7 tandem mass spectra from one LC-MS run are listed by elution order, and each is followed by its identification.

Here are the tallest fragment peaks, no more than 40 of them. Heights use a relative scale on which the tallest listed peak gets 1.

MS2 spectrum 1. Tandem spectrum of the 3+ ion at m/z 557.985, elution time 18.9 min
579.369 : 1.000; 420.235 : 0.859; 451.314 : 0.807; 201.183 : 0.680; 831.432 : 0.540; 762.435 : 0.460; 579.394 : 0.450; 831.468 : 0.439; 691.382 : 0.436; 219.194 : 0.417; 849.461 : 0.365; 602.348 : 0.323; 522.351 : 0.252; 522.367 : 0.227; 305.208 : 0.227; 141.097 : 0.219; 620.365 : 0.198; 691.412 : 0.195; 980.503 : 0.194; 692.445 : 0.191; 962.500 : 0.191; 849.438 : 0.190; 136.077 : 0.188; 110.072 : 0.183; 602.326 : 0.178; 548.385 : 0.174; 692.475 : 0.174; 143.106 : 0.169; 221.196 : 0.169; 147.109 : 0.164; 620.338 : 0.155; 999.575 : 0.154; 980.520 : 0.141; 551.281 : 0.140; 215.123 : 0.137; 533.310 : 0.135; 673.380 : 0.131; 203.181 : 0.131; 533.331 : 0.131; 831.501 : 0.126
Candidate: (+304.21)-DLSAASMIGAK(+304.21) - 99%
Peak identities:
579.369 y3
420.235 b1
451.314 y1
762.435 b5
691.382 b4
849.461 b6
602.348 b3-H2O
522.351 y2
620.365 b3
980.503 b7
962.500 b7-H2O
673.380 b4-H2O
533.331 b2

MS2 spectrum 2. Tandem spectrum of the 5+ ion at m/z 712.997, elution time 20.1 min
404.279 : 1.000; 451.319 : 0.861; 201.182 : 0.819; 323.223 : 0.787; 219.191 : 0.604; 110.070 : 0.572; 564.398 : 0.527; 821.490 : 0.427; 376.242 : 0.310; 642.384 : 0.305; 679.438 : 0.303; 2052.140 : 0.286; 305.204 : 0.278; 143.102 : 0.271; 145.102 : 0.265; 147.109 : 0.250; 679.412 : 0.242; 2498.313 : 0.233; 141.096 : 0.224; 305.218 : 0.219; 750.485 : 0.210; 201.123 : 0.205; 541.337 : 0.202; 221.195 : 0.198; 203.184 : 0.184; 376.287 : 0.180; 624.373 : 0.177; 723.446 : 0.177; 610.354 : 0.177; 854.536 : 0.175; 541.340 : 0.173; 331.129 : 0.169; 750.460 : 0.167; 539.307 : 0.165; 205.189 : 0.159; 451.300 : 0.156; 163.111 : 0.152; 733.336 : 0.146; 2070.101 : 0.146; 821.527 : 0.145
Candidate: (+304.21)-VHTVLIATQHDETVTNDK(+304.21)IASDLK(+304.21) - 90%
Peak identities:
404.279 b1
451.319 y1
110.070 Imm-H
564.398 y2
642.384 b3
679.438 y3
376.287 a1
624.373 b3-H2O
723.446 b4-H2O
854.536 b5
541.340 b2

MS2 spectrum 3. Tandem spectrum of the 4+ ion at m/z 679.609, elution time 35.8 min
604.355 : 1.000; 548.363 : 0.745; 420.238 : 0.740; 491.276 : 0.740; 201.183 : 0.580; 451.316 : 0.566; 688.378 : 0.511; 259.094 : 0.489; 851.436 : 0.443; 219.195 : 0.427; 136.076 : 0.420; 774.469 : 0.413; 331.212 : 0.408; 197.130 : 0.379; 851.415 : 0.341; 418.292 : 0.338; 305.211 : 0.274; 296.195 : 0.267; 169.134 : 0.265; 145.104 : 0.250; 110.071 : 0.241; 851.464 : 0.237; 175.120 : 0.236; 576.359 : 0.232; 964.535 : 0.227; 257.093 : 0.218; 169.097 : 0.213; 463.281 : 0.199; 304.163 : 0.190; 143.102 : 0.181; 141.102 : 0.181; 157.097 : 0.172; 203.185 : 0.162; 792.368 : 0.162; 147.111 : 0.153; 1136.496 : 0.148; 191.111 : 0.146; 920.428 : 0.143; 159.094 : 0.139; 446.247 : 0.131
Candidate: (+304.21)-DAILGVGSPAPVVVSEGANTMDVGR - 90%
Peak identities:
604.355 b3
420.238 b1
491.276 b2
774.469 b5
331.212 y3
305.211 tag ion
296.195 internal PVV
175.120 y1
576.359 a3
463.281 a2
792.368 y7
1136.496 y11
920.428 y9

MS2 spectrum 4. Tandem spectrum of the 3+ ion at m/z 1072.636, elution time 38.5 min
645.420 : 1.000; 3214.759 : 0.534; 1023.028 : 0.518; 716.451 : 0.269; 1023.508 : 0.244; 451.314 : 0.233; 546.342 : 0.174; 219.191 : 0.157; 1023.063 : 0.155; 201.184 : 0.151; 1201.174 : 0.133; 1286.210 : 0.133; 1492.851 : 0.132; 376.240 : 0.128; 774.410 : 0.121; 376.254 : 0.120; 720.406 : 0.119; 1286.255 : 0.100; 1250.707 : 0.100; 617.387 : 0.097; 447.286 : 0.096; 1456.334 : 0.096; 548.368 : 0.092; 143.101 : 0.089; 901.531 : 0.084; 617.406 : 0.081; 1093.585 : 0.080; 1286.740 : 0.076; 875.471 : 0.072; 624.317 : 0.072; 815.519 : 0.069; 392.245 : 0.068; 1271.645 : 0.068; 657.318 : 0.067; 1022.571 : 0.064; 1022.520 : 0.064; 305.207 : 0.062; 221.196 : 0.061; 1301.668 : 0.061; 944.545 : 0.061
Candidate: (+304.21)-AAVAWEAGK(+304.21)PLVIEEVEVAPPK(+304.21) - 90%
Peak identities:
645.420 y3
716.451 y4
451.314 y1
546.342 b3
1201.174 b17++
1492.851 b9
376.254 b1
1286.255 b19++
1250.707 b18++
617.387 b4
447.286 b2
548.368 y2
901.531 b12++
815.519 y5

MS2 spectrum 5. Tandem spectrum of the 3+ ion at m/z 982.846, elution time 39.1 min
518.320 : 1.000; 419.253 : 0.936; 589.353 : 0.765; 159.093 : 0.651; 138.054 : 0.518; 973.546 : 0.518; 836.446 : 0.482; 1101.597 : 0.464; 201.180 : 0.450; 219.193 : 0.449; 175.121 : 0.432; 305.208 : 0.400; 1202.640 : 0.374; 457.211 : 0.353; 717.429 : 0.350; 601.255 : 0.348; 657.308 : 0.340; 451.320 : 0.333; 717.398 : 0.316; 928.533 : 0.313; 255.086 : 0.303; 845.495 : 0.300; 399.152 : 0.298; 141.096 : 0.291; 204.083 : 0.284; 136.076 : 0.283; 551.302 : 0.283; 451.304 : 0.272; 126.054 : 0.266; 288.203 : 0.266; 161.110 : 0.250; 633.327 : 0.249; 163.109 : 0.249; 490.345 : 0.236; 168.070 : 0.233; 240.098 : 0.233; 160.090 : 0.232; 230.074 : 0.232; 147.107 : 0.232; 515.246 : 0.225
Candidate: (+304.21)-NVAQQQQTGGAADQLASLSLNDNLVS - 90%
Peak identities:
518.320 b2
419.253 b1
589.353 b3
973.546 b6
1101.597 b7
1202.640 b8
717.429 b4
845.495 b5

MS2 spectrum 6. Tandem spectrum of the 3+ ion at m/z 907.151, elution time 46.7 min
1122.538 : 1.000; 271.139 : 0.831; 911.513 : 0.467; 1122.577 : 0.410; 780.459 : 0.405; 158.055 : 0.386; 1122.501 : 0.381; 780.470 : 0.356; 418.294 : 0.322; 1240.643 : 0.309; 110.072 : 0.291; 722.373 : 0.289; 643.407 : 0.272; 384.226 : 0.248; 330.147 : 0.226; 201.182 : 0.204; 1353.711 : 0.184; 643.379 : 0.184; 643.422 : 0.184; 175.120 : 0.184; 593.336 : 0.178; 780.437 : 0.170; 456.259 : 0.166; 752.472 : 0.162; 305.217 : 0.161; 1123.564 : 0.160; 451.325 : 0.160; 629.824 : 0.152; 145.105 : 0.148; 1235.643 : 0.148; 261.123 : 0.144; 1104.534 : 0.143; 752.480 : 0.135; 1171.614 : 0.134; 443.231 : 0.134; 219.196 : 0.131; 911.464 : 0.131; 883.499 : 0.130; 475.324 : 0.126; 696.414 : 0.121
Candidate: (+304.21)-IGPAHMPYSLLLPTSDEGLTFR - 99%
Peak identities:
1122.538 y10
911.513 b6
780.470 b5
418.294 b1
1240.643 b9-H2O
110.072 Imm-H
722.373 y6
643.407 b4
1353.711 b10-H2O
175.120 y1
593.336 y5
456.259 b6++
752.472 a5
629.824 b9++
1235.643 y11
261.123 internal PY
1104.534 y10-H2O
1171.614 b8
475.324 b2

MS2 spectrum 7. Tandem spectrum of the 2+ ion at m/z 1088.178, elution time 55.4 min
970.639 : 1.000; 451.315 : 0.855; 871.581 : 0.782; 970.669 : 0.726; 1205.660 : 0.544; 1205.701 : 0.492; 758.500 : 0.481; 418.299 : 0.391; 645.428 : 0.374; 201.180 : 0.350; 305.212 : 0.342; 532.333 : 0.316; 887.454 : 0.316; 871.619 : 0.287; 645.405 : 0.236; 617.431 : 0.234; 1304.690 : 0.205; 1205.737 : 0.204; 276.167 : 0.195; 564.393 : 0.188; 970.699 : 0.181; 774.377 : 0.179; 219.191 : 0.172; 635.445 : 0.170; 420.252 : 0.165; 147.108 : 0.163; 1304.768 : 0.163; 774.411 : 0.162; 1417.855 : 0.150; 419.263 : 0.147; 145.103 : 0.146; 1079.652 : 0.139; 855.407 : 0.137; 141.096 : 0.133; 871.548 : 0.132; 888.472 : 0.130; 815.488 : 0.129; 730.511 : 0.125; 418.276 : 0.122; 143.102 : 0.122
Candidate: (+304.21)-LNLLLVPAC(+57.02)ELAIK(+304.21) - 99%
Peak identities:
451.315 y1
871.581 b5
970.669 b6
1205.701 y8
758.500 b4
418.299 b1
645.428 b3
305.212 tag ion
532.333 b2
617.431 a3
564.393 y2
635.445 y3
1304.768 y9
1417.855 y10
1079.652 parent-NH3++

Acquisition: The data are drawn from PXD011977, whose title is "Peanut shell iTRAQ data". Organism of origin: Arachis hypogaea. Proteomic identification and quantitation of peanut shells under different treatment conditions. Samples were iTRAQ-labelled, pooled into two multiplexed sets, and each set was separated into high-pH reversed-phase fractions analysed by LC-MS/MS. Sample conditions: run type: fraction series; material: shell; extract: high-pH reversed-phase peptide fraction; itraq channels: mixed treatment conditions. Protease: trypsin. Mass spectrometer used: TripleTOF 5600.